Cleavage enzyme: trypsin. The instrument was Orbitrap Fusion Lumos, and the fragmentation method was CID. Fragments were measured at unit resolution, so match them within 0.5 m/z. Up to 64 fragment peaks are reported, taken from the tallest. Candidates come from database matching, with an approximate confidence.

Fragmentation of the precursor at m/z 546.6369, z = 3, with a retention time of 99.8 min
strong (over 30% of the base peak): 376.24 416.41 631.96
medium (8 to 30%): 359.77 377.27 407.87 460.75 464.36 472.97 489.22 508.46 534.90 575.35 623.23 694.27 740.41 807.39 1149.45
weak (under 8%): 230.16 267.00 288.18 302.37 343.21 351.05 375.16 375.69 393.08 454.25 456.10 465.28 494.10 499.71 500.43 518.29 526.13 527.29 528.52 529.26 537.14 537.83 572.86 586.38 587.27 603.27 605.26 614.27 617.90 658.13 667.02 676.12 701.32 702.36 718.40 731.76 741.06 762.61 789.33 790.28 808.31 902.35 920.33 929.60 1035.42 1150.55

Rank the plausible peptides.
ASFSTEALLDNLK(tmt)
ID confidence: 0.99
Lower-ranked matches: none in contention

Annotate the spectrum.
288.18  b3-H2O
359.77  y4++
375.16  b4-H2O
376.24  y1
377.27  y1 M+1
393.08  b4
416.41  y5++
460.75  b9++
472.97  y6++
489.22  y2
494.10  b5
508.46  y7++
518.29  b10++
572.86  y8++
575.35  b11++
586.38  y3-NH3
605.26  b6-H2O
623.23  b6
631.96  b12++
667.02  y10++
694.27  b7
718.40  y4
740.41  y11++
789.33  b8-H2O
790.28  b8-H2O M+1
807.39  b8
808.31  b8 M+1
1035.42  b10
1149.45  b11
1150.55  b11 M+1

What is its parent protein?
Ribosomal protein (rpl1, B1X4C8), residues 177 to 189.

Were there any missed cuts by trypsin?
No missed cleavages.

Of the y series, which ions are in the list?
y1, y2, y4, y5, y6, y7, y8, y10 and y11.

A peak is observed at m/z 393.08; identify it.
Ion: b4. m/z: 393.08. Corresponds to the first 4 residues (ASFS), charge 1+.